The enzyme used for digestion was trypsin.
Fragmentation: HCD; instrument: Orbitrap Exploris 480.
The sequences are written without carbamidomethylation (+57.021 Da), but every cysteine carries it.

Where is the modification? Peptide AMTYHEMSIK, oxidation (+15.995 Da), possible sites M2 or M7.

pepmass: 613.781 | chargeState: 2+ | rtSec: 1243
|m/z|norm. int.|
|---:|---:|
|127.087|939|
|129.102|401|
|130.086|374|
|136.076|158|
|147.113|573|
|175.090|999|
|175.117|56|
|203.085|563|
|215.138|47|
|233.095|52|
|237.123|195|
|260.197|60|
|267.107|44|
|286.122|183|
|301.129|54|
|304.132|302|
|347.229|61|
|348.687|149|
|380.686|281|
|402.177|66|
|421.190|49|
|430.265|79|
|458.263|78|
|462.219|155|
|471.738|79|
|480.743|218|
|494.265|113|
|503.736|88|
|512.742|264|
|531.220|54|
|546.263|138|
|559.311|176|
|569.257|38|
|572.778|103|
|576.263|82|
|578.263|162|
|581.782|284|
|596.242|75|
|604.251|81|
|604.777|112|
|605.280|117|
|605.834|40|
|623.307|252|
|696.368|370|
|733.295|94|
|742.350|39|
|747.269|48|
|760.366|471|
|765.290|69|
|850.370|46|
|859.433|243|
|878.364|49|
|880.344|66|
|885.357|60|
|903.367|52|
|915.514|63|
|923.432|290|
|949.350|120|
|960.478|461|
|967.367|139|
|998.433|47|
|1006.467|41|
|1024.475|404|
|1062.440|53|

Checked against b2 at 203.085, y6 at 760.366 and y8 at 1024.475: M7 fits, no fit for M2. It is on M7, making the peptide AMTYHEM[Oxidation]SIK.

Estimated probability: 99%
Marked peaks: 129.102 [y1-H2O] | 130.086 [y1-NH3] | 136.076 [immonium Y] | 147.113 [y1] | 175.090 [a2] | 203.085 [b2] | 233.095 [int MT] | 260.197 [y2] | 267.107 [int HE] | 286.122 [b3-H2O] | 301.129 [int YH] | 304.132 [b3] | 347.229 [y3] | 348.687 [y6-CH4SO²⁺] | 380.686 [y6²⁺] | 402.177 [int TYH] | 430.265 [y4-CH4SO] | 462.219 [y7²⁺] | 480.743 [y8-CH4SO²⁺] | 494.265 [y4] | 503.736 [y8-H2O²⁺] | 512.742 [y8²⁺] | 531.220 [int TYHE] | 546.263 [y9-CH4SO²⁺] | 559.311 [y5-CH4SO] | 569.257 [y9-H2O²⁺] | 576.263 [a5] | 578.263 [y9²⁺] | 581.782 [parent-CH4SO²⁺] | 604.251 [b5] | 604.777 [parent-H2O²⁺] | 605.280 [parent-H2O²⁺ M+1] | 623.307 [y5] | 696.368 [y6-CH4SO] | 733.295 [b6] | 742.350 [y6-H2O] | 760.366 [y6] | 859.433 [y7-CH4SO] | 903.367 [b8-CH4SO] | 923.432 [y7] | 949.350 [b8-H2O] | 960.478 [y8-CH4SO] | 967.367 [b8] | 1006.467 [y8-H2O] | 1024.475 [y8] | 1062.440 [b9-H2O]